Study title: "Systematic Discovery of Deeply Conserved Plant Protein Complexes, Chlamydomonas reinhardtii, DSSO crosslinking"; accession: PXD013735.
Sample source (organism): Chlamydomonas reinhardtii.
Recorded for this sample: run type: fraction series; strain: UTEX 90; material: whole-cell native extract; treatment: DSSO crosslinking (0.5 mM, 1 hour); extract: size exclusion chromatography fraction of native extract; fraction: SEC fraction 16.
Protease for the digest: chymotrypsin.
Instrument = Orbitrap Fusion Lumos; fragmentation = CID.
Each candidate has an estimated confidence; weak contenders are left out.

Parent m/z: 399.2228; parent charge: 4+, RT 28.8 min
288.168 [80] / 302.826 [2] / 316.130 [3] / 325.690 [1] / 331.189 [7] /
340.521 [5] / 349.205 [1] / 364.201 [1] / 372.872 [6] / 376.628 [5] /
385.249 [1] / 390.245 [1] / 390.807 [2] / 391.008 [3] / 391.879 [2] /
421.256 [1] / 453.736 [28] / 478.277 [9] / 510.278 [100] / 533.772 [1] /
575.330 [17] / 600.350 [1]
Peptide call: GRRGHAVGDIPGVRF
Match confidence: probable
Also possible: none in contention
Modified residues: none | Formula: C69H112N26O18 | Calculated mass: 1592.8648 Da | Mass error: -1.7 ppm | Bonds covered: 4 of 14 | Protein match: Uncharacterized protein (CHLRE_12g504200v5, A8IJQ4) | Residues: 105-119
Peak identities:
288.168 [80] (y5²⁺) / 302.826 [2] (b9³⁺) / 316.130 [3] (none) / 325.690 [1] (none) / 331.189 [7] (none) /
340.521 [5] (b10³⁺) / 349.205 [1] (none) / 364.201 [1] (none) / 372.872 [6] (b11³⁺) / 376.628 [5] (none) /
385.249 [1] (none) / 390.245 [1] (none) / 390.807 [2] (none) / 391.008 [3] (none) / 391.879 [2] (b12³⁺) /
421.256 [1] (y3) / 453.736 [28] (b9²⁺) / 478.277 [9] (y4) / 510.278 [100] (b10²⁺) / 533.772 [1] (none) /
575.330 [17] (y5) / 600.350 [1] (none)